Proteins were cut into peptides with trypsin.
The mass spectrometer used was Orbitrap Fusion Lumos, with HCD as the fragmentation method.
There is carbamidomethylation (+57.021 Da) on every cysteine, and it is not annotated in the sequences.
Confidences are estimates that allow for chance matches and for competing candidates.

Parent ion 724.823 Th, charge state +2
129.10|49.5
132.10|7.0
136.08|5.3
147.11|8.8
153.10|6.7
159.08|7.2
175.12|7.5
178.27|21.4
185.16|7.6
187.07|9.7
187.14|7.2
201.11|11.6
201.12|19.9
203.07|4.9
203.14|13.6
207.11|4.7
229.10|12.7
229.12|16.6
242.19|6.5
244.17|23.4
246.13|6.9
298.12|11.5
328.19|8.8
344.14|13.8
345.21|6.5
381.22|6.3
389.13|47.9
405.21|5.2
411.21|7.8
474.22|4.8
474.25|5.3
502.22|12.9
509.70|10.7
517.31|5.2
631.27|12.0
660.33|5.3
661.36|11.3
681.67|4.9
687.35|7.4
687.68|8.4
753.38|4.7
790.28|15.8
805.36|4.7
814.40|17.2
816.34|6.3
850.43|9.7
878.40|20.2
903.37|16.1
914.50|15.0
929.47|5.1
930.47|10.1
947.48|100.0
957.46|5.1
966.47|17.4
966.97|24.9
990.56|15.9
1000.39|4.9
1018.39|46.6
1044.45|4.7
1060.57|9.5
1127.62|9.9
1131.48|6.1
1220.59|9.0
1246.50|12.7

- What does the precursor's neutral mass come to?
  Mass (neutral) 1447.631 Da, computed as (m/z − 1.00728) × 2.

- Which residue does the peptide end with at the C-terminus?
  Leucine or isoleucine, i.e. L/I.

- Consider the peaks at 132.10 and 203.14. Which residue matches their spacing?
  The gap comes to 71.04. The residue that fits is alanine (A), residue mass 71.04.

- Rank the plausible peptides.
  SDNKDDDIDIDAI
Estimated confidence: 0.99

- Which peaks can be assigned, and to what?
    132.10 y1
  203.07 b2
  203.14 y2
  509.70 b9^2
  790.28 b7
  903.37 b8
  1000.39 b9-H2O
  1018.39 b9
  1131.48 b10
  1246.50 b11
Another precursor seems to contribute: LKGEMMDLQHGSLFLQTPK (3+), giving y1 147.11, b2 242.19, y2 244.17, y3 345.21, b7 805.36, y9 990.56, y10 1127.62